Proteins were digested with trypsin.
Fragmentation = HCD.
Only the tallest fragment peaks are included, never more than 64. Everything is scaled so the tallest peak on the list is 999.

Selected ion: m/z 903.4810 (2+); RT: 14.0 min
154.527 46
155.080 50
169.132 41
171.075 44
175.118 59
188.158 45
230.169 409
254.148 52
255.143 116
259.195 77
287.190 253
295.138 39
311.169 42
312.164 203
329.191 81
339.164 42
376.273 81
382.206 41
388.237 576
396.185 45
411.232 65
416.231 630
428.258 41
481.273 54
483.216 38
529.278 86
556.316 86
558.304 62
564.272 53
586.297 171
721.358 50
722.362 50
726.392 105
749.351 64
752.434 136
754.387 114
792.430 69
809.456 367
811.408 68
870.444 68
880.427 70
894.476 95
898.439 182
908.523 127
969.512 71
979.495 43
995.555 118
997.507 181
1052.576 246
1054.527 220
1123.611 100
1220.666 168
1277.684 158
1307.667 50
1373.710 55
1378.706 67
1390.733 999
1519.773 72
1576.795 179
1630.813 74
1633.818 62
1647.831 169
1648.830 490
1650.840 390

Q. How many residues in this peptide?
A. The peptide is 18 residues long.

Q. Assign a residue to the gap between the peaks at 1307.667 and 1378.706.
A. That is a gap of 71.039, so it matches alanine (A) (residue mass 71.037).

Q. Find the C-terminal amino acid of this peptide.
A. R = arginine.

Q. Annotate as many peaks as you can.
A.
* 175.118 = y_1
* 329.191 = y_3
* 428.258 = y_4
* 556.316 = y_6
* 752.434 = y_8
* 809.456 = y_9
* 908.523 = y_10
* 995.555 = y_11
* 1052.576 = y_12
* 1123.611 = y_13
* 1220.666 = y_14
* 1277.684 = y_15
* 1390.733 = y_16
* 1519.773 = y_17
* 287.190 = b_1
* 416.231 = b_2
* 529.278 = b_3
* 586.297 = b_4
* 754.387 = b_6
* 811.408 = b_7
* 898.439 = b_8
* 997.507 = b_9
* 1054.527 = b_10
* 1307.667 = b_13
* 1378.706 = b_14
* 255.143 = y_2-NH3
* 312.164 = y_3-NH3
* 411.232 = y_4-NH3
* 792.430 = y_9-NH3
* 1373.710 = y_16-NH3
* 880.427 = b_8-H2O
* 979.495 = b_9-H2O
* 259.195 = a_1
* 388.237 = a_2
* 558.304 = a_4
* 726.392 = a_6
* 870.444 = a_8
* 969.512 = a_9
* 894.476 = precursor-H2O++
* 155.080 = GP internal
* 171.075 = P[Oxidation]G internal
* 254.148 = VGP internal
* 311.169 = GPVG internal
* 339.164 = P[Oxidation]GPA internal
* 396.185 = P[Oxidation]GPAG internal
* 481.273 = PVGAVG internal
* 483.216 = P[Oxidation]GPAGS internal
* 230.169 = tag ion

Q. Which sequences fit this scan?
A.
* [TMT6plex]-GEP[Oxidation]GPAGSVGPVGAVGPR (fairly high)

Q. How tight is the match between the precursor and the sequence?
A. Calculation gives m/z 903.4890, hence an error of -8.9 ppm.

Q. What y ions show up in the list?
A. y1, y3, y4, y6, y8, y9, y10, y11, y12, y13, y14, y15, y16 and y17.

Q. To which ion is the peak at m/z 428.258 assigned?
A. The annotation at m/z 428.258 is y_4, which stands for the last 4 residues (VGPR), charge 1+.